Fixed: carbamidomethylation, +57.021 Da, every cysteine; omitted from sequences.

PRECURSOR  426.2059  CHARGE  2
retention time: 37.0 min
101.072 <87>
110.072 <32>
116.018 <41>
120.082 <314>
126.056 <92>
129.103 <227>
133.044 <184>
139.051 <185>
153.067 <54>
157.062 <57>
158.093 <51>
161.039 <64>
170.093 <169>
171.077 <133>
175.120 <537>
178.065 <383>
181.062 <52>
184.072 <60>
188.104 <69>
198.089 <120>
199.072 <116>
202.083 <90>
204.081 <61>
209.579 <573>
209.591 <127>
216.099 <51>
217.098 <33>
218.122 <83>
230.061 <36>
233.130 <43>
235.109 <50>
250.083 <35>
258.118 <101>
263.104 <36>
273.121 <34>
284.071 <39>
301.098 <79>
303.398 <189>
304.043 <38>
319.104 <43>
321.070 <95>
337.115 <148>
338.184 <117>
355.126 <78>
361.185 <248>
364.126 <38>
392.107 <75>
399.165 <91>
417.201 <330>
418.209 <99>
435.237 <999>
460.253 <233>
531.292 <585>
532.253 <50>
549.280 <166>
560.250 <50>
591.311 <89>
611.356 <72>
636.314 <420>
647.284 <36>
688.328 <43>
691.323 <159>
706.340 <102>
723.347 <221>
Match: QSSNPYR - 99%
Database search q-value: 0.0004
From protein: NADH dehydrogenase [ubiquinone] 1 beta subcomplex subunit 4 (ND-B15, Q6IDF5)
Protein's organism: Drosophila melanogaster
Stretches of unproven order: none
Peak identities:
101.072,a1
158.093,y1-NH3
175.120,y1
188.104,a2
198.089,b2-H2O
199.072,b2-NH3
216.099,b2
338.184,y2
399.165,b4-H2O
417.201,p-H2O(2+)
418.209,y3-NH3
435.237,y3
532.253,y4-NH3
549.280,y4
636.314,y5
723.347,y6
Likely co-fragmented peptide: CCAVADR (2+), giving b2 321.070, y3 361.185, b3 392.107, y4 460.253, y5 531.292, y6 691.323

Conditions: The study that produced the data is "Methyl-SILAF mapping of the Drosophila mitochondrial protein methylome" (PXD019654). Source species: Drosophila melanogaster. Digested with trypsin. The spectra were recorded with HCD fragmentation.